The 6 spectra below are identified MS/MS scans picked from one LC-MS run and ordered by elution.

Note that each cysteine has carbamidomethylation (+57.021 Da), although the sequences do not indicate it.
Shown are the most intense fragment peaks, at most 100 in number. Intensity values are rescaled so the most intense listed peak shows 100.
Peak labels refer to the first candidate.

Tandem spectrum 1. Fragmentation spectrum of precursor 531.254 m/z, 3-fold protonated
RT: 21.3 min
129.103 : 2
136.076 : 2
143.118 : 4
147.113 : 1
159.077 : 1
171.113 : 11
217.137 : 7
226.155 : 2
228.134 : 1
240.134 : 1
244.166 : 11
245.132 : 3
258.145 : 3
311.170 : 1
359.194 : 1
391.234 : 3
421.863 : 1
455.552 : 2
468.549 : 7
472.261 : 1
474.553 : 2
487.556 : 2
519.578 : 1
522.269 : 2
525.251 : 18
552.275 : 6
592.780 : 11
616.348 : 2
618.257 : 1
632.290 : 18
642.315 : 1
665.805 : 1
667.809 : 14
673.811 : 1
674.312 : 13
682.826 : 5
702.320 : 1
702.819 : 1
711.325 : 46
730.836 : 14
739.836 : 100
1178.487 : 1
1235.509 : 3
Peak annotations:
- y1-H2O+, 129.103
- a2+, 143.118
- y1+, 147.113
- int. SA, 159.077
- b2+, 171.113
- y2-H2O+, 226.155
- b3-H2O+, 240.134
- y2+, 244.166
- b3+, 258.145
- b4-H2O+, 311.170
- y3+, 391.234
- y8++, 472.261
- y12+++, 474.553
- precursor-H2O+++, 525.251
- y9++, 552.275
- y5+, 616.348
- y10++, 632.290
- y11++, 667.809
- y12-H2O++, 702.320
- y12-H2O++ isotope, 702.819
- y12++, 711.325
- y13-H2O++, 730.836
- y13++, 739.836
Putative peptide: LGSACCGRNPQFPK
Chance of being right: 99%
Not ruled out: none

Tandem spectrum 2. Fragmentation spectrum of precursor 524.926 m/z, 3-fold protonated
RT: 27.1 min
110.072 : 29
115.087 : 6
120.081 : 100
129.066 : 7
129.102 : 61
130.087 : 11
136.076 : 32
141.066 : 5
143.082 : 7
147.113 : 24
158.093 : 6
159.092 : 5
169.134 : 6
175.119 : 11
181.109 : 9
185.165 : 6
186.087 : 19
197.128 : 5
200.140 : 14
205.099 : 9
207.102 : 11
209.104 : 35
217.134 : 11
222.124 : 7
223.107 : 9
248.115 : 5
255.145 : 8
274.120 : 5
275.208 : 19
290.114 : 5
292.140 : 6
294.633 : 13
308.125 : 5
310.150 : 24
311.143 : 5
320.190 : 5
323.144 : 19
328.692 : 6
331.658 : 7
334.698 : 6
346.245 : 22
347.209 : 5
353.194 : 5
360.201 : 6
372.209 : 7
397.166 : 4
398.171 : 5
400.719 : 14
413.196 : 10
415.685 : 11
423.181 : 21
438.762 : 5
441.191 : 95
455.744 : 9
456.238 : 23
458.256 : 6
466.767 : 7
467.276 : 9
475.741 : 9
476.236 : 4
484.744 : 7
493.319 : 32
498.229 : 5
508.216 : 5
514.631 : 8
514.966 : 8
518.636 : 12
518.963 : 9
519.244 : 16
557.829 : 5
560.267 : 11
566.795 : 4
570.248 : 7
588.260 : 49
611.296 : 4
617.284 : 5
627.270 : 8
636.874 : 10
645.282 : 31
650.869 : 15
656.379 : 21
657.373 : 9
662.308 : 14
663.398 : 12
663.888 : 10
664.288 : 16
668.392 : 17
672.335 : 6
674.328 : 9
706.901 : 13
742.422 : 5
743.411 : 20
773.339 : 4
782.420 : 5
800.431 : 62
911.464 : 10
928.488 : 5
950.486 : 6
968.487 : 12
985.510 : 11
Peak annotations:
- Imm-H, 110.072
- Imm-F, 120.081
- y1-H2O+, 129.102
- y1-NH3+, 130.087
- Imm-Y, 136.076
- y1+, 147.113
- int. GQ-CO, 158.093
- a2+, 181.109
- int. GQ, 186.087
- int. AK, 200.140
- int. FG, 205.099
- b2+, 209.104
- y2+, 275.208
- int. GSY-H2O, 290.114
- b3-H2O+, 292.140
- b5++, 294.633
- int. GSY, 308.125
- b3+, 310.150
- b6++, 323.144
- y5++, 328.692
- y3+, 346.245
- int. FAK, 347.209
- y6++, 372.209
- int. SYF, 398.171
- y7++, 400.719
- a4+, 413.196
- b8++, 415.685
- b4-H2O+, 423.181
- b4+, 441.191
- y8-H2O++, 455.744
- y8-NH3++, 456.238
- y9-NH3++, 484.744
- y4+, 493.319
- a5+, 560.267
- y10++, 566.795
- b5-H2O+, 570.248
- b5+, 588.260
- a6+, 617.284
- b6-H2O+, 627.270
- b6+, 645.282
- y5+, 656.379
- y12-NH3++, 674.328
- y6+, 743.411
- b7+, 773.339
- y7-H2O+, 782.420
- y7+, 800.431
- y8-NH3+, 911.464
- y8+, 928.488
- y9-NH3+, 968.487
- y9+, 985.510
Putative peptide: HATMFGQGSYFAKK
Chance of being right: 99%
Not ruled out: none

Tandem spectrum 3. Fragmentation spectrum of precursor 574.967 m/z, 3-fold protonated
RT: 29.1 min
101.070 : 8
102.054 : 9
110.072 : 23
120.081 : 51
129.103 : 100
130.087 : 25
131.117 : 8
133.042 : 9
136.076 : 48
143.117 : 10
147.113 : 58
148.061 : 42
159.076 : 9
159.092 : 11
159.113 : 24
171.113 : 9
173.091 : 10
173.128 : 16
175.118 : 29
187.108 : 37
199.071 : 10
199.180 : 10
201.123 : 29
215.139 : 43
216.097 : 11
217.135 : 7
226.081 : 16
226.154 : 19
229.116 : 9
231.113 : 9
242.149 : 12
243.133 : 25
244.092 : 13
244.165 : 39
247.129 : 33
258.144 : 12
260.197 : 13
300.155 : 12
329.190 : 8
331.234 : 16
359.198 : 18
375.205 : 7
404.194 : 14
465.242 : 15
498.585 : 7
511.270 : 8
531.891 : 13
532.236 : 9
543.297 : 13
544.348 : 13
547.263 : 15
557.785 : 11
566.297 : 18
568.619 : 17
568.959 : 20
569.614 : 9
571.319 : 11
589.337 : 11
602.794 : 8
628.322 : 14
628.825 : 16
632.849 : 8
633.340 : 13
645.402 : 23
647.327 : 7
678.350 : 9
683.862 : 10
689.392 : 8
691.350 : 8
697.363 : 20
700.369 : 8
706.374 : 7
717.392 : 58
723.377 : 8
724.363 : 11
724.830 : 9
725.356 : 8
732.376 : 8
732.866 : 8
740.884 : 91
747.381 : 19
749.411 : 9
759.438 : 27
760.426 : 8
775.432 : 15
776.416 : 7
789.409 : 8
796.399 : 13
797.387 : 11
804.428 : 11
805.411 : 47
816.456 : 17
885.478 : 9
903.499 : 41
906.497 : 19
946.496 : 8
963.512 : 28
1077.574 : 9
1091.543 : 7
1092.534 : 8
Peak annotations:
- Imm-Q, 101.070
- Imm-E, 102.054
- y1-H2O+, 129.103
- y1-NH3+, 130.087
- Imm-C(cam), 133.042
- Imm-Y, 136.076
- y1+, 147.113
- a2+, 215.139
- y2-H2O+, 226.154
- b2+, 243.133
- y2+, 244.165
- y3+, 404.194
- precursor-H2O+++, 568.959
- y5-NH3+, 628.322
- y11++, 697.363
- b6-H2O+, 732.376
- y12++, 740.884
- y13-H2O++, 796.399
- y13++, 805.411
- b8-H2O+, 946.496
Putative peptide: LESYTRITNIQCPK
Chance of being right: 90%
Not ruled out: none

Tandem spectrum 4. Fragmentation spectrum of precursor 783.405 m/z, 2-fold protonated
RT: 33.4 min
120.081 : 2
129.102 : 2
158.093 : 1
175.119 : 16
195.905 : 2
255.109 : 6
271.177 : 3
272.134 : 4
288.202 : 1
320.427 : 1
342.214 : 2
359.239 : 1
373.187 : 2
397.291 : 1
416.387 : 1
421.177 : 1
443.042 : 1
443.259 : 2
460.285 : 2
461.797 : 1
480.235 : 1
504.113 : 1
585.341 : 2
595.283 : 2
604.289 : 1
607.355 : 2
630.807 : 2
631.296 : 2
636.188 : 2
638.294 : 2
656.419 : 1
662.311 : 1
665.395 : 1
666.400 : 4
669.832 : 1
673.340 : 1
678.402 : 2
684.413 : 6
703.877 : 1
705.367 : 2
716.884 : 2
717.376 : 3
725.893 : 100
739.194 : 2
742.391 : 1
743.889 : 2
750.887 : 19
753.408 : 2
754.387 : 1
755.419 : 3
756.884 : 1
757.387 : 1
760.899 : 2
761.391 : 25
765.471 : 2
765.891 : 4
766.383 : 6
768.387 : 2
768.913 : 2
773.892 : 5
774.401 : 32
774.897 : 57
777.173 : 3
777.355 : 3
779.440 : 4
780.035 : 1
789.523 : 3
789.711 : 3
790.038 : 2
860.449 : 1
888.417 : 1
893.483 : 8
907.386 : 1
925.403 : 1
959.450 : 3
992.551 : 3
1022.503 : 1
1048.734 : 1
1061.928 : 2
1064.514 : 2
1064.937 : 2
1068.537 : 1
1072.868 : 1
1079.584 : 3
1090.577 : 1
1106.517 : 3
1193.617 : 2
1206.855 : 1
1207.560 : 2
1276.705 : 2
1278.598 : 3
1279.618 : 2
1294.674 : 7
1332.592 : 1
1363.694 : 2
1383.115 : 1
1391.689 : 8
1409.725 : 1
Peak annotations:
- Imm-F, 120.081
- y1-NH3+, 158.093
- y1+, 175.119
- b2-NH3+, 255.109
- y2-NH3+, 271.177
- b2+, 272.134
- y2+, 288.202
- y3-NH3+, 342.214
- y3+, 359.239
- b3+, 373.187
- y4-NH3+, 443.259
- y4+, 460.285
- b9++, 480.235
- b11-H2O++, 595.283
- b11++, 604.289
- y5+, 607.355
- b12-H2O++, 630.807
- b12-NH3++, 631.296
- y6+, 678.402
- y13-H2O++, 716.884
- y13-NH3++, 717.376
- y13++, 725.893
- precursor-H2O++, 774.401
- precursor-NH3++, 774.897
- y7+, 779.440
- b8+, 888.417
- y8+, 893.483
- b9+, 959.450
- y9+, 992.551
- y10+, 1079.584
- b10+, 1106.517
- y11+, 1193.617
- b11+, 1207.560
- b12+, 1278.598
- y12+, 1294.674
- a13+, 1363.694
- b13+, 1391.689
Putative peptide: DRTNSVNTAFTALR
Chance of being right: 99%
Not ruled out: none

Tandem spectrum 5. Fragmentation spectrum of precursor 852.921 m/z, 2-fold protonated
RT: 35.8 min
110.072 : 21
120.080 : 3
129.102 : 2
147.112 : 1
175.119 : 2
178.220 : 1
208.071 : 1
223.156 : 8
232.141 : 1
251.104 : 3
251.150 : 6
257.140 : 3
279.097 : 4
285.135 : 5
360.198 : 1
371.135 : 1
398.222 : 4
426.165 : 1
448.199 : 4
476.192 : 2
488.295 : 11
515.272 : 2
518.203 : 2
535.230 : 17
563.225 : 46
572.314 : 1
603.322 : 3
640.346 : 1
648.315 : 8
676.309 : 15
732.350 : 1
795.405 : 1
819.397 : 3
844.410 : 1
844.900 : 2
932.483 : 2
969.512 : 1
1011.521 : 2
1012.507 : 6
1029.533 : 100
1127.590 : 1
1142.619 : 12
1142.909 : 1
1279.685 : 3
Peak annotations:
- Imm-H, 110.072
- Imm-F, 120.080
- y1+, 175.119
- int. HI-CO, 223.156
- y2+, 232.141
- a2+, 251.104
- int. HI, 251.150
- int. FH-CO, 257.140
- b2+, 279.097
- int. FH, 285.135
- y3+, 360.198
- int. FHI, 398.222
- b3+, 426.165
- int. YFH, 448.199
- y4+, 488.295
- y9++, 515.272
- a4+, 535.230
- b4+, 563.225
- y5+, 603.322
- y11++, 640.346
- a5+, 648.315
- b5+, 676.309
- y13++, 795.405
- y7+, 819.397
- precursor-NH3++, 844.410
- y8+, 932.483
- y9-H2O+, 1011.521
- y9-NH3+, 1012.507
- y9+, 1029.533
- y10+, 1142.619
- y11+, 1279.685
Putative peptide: DYFHIPLSEDKQGR
Chance of being right: 99%
Not ruled out: none

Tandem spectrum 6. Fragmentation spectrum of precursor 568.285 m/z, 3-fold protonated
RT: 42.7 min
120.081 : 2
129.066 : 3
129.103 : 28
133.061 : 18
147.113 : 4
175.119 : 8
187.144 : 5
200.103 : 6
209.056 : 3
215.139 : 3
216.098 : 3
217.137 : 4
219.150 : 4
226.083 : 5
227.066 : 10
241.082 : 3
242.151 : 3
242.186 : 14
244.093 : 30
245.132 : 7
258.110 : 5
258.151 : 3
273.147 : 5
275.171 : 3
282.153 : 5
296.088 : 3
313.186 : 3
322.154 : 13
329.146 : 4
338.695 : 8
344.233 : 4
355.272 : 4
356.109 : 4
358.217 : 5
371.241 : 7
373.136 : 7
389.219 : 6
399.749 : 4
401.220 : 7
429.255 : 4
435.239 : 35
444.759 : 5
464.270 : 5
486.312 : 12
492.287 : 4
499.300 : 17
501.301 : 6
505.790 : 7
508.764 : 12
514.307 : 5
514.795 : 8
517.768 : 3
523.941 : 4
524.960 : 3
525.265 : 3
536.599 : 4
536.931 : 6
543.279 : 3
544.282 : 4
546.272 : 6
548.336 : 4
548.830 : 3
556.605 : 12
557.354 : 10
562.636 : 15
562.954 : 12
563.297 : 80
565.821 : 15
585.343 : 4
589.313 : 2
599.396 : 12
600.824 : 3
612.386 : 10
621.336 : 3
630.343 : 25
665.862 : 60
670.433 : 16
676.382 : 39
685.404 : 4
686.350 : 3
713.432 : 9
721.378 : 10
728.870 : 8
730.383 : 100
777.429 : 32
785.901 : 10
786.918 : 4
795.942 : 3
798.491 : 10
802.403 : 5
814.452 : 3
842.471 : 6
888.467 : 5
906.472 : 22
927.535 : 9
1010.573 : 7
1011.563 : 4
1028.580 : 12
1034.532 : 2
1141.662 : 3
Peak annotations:
- y1-H2O+, 129.103
- y1+, 147.113
- a2+, 216.098
- b2-H2O+, 226.083
- b2-NH3+, 227.066
- b2+, 244.093
- y2+, 275.171
- int. QEA, 329.146
- b3-NH3+, 356.109
- b3+, 373.136
- y7++, 444.759
- y8++, 501.301
- y9++, 565.821
- y10-H2O++, 621.336
- y10++, 630.343
- y11++, 665.862
- y12-H2O++, 721.378
- y12++, 730.383
- y13-NH3++, 785.901
Putative peptide: DQEAEEIARCLLQK
Chance of being right: 99%
Not ruled out: none

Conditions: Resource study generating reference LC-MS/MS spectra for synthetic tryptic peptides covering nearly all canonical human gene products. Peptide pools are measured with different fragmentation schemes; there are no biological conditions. The sample: run type: standard. Which fragmentation method? HCD. These are synthetic peptides, not a digest.